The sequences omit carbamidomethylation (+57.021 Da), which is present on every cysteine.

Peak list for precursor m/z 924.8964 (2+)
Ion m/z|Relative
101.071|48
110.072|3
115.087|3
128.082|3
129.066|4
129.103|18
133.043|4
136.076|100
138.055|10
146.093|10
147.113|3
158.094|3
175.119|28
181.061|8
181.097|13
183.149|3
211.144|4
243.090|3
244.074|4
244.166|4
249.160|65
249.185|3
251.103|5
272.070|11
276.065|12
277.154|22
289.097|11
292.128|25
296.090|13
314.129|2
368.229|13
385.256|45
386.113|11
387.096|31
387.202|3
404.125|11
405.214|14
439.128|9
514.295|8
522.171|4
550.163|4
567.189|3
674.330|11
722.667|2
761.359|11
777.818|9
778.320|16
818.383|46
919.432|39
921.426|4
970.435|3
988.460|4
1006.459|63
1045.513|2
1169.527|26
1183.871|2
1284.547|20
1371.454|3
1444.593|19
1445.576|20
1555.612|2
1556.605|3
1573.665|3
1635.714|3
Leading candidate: LYQCDYSTGSCEPIR, probability 99%
Mods: only the fixed ones | Molecular formula: C77H117N21O28S2 | Calculated monoisotopic mass: 1847.7818 Da | Mass error: -1.9 ppm | Explained intensity: 77% | Bonds covered: 12 of 14 | Protein's organism: Homo sapiens | Precursor neutral mass: 1847.778 Da | Order not fixed by the main ion series: L1-Y2, P13-I14
Identified fragments: 136.076 imm(Y), 249.160 a2+, 1006.459 y9+, 101.071 imm(Q), 818.383 y7+, 385.256 y3+, 919.432 y8+, 175.119 y1+, 1169.527 y10+, 292.128 YQ internal, 277.154 b2+, 1284.547 y11+, 1444.593 y12+, 778.320 y13-H2O++ isotope, 405.214 b3+, 368.229 y3-NH3+, 276.065 CD internal, 674.330 y5+, 289.097 QC internal, 404.125 QCD internal, 761.359 y6+, 777.818 y13-H2O++, 439.128 CDY internal, 514.295 y4+, 251.103 YS internal, 988.460 y9-H2O+, 211.144 PI internal, 133.043 imm(C(cam)), 567.189 YQCD internal, 158.094 y1-NH3+, 387.202 b3-H2O+, 1556.605 y13-NH3+ isotope, 183.149 PI-CO internal, 1555.612 y13-NH3+

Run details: The biological source of the sample is Homo sapiens. Sample details: material: primary macrophages; treatment: uninfected; time: 6 h; extract: phosphopeptide enrichment (iron affinity); method: Q Exactive positive DDA top10 HCD, 110 min gradient. Fragmentation technique: HCD.